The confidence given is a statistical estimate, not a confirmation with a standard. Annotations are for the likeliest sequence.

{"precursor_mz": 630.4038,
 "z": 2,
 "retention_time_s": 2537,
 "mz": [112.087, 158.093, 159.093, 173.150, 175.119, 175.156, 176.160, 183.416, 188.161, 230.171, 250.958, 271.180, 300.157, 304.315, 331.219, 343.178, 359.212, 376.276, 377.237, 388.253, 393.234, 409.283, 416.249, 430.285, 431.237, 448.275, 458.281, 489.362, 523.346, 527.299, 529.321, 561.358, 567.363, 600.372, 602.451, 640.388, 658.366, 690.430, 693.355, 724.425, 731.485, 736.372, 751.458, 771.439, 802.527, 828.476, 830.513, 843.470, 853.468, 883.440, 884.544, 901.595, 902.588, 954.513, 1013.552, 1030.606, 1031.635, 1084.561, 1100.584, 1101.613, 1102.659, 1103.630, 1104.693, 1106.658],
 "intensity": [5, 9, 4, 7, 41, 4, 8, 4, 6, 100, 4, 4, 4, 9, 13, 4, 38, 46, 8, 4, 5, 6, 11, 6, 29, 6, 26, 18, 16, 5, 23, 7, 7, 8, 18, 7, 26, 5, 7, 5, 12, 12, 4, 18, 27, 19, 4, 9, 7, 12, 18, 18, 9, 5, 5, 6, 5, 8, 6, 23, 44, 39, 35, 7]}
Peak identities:
whole tag	230.171
internal VAE	300.157
a1	331.219
b1	359.212
y1	376.276
a2	430.285
b2	458.281
y2	489.362
b3	529.321
y3	602.451
b4	658.366
y4	731.485
b5	771.439
y5	802.527
b6	884.544
y6	901.595
Best hit: (+229.16)-EVAELLK(+229.16) 0.99
Formula: C52[13C]8H104N10[15N]2O16 | Calculated monoisotopic mass: 1258.7902 Da | Mass error: +2.2 ppm | Explained intensity: 45% | Bond coverage: 6 of 6 | Residues whose order the peaks leave open: none

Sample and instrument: Derived from Rattus norvegicus. Recorded for this sample: material: adenohypophysis; multiplexed conditions: negative control and GnRH (gonadorelin) treated. Digestion enzyme: trypsin. Instrument = Q Exactive HF; fragmentation = HCD.